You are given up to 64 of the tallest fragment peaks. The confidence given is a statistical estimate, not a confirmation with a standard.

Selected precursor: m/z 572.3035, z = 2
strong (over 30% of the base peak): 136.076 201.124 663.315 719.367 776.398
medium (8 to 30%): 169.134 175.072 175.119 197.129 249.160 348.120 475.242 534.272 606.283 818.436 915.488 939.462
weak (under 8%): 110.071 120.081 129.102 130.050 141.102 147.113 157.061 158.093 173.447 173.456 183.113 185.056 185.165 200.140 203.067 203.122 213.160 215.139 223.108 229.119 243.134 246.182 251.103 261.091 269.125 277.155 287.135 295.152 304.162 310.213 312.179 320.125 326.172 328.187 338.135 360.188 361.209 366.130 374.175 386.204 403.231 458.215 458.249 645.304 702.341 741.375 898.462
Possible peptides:
1. DLPVLMYHR [0.50]
2. DIPVIMYHR [0.50]
What each peak is under the best match:
- 136.076: Imm-Y
- 719.367: y5
- 201.124: a2
- 169.134: internal PV-CO
- 175.119: y1
- 915.488: y7
- 606.283: y4
- 818.436: y6
- 197.129: internal PV
- 475.242: y3
- 310.213: internal LPV
- 229.119: b2
- 458.249: y7++
- 312.179: y2
- 295.152: y2-NH3
- 326.172: b3
- 702.341: y5-NH3
- 458.215: y3-NH3
- 158.093: y1-NH3
- 110.071: Imm-H
- 185.165: internal VL-CO
- 213.160: internal VL
- 898.462: y7-NH3
- 360.188: y5++
- 741.375: internal PVLMYH
Likely co-fragmented peptide: DSYLEMVER, 2+, precursor 571.26. Ions: b2 203.067, y2 304.162, b3 366.130, y3 403.231, y4 534.272, y5 663.315, y6 776.398, y7 939.462

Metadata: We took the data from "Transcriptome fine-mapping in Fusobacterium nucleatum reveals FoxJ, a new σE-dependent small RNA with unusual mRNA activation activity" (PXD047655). organism=Fusobacterium nucleatum subsp. nucleatum ATCC 23726. Recorded for this sample: strain: ATCC 23726; material: cells; genome: NZ_CP028109.1. Proteolytic enzyme: trypsin. Fragmentation: HCD; instrument: Orbitrap Fusion.